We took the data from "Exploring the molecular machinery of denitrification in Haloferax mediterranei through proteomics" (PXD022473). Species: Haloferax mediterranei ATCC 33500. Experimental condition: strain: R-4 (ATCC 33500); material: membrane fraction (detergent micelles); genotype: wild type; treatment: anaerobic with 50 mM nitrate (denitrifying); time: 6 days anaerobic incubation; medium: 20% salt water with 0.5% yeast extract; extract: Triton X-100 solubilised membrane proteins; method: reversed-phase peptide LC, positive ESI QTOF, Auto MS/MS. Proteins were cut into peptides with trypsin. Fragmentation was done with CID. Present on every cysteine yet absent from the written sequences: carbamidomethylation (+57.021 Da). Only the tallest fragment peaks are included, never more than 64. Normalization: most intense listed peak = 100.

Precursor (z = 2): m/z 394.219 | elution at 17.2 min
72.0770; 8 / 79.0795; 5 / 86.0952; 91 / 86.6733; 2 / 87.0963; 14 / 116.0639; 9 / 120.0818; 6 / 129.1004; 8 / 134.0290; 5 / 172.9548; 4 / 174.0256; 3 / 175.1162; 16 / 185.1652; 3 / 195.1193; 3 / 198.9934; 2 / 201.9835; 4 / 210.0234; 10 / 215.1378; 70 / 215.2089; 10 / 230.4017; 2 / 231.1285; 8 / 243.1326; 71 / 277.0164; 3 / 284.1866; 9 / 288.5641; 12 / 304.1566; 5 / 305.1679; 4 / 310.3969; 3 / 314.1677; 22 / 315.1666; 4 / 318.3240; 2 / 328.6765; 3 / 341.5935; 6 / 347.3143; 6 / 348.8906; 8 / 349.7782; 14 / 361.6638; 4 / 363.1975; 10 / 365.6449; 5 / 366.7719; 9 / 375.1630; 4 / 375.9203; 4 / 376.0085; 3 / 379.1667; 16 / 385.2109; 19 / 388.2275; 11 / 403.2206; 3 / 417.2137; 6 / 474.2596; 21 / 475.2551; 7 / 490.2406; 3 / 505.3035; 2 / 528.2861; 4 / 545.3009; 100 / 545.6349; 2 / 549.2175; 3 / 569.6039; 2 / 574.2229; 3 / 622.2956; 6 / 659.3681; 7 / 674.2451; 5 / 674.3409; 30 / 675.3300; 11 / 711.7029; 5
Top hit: IEAAVER
Conf.: 99%
PTMs: none
Intensity explained: 60%
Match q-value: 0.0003
Protein's organism: Haloferax mediterranei
Order not shown by the fragments: none
Matched peaks:
  545.3009 y5
  86.0952 imm L/I
  243.1326 b2
  215.1378 a2
  674.3409 y6
  314.1677 b3
  474.2596 y4
  385.2109 b4
  175.1162 y1
  304.1566 y2
  528.2861 y5-17
  328.6765 y6-18^2+
  403.2206 y3